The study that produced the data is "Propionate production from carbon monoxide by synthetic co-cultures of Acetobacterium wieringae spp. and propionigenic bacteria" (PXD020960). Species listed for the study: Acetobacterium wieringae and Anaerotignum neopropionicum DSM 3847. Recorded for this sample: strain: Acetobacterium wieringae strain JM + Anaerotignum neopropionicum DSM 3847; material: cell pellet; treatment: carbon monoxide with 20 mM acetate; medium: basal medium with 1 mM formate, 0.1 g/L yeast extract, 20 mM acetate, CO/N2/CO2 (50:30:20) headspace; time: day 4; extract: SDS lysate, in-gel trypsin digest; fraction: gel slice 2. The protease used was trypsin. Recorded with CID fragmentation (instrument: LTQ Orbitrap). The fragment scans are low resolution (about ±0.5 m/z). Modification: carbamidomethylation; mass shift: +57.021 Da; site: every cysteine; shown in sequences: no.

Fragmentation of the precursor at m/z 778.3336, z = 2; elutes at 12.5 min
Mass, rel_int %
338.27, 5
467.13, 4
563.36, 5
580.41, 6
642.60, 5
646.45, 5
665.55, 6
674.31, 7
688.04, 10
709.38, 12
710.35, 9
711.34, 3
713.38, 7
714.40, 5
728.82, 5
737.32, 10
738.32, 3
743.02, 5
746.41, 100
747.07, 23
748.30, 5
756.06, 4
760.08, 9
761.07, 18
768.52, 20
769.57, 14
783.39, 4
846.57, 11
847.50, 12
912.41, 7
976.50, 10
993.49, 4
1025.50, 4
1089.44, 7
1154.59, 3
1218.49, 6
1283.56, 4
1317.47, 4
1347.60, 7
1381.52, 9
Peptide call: AHEELEHM[Oxidation]CLDR
Confidence: 99%
Modifications: oxidation on M8; Molecular formula: C62H98N20O23S2; Monoisotopic mass: 1554.6555 Da; Share of listed intensity explained: 27%; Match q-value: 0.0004; From protein: Argininosuccinate synthase (argG, A0A1F2PKQ5); Organism: Acetobacterium wieringae
Peak identities:
338.27  b3
467.13  b4
563.36  y4
580.41  b5
674.31  y10++
709.38  b6
743.02  y11++
846.57  b7
847.50  y6
976.50  y7
993.49  b8
1089.44  y8
1218.49  y9
1347.60  y10
1381.52  b11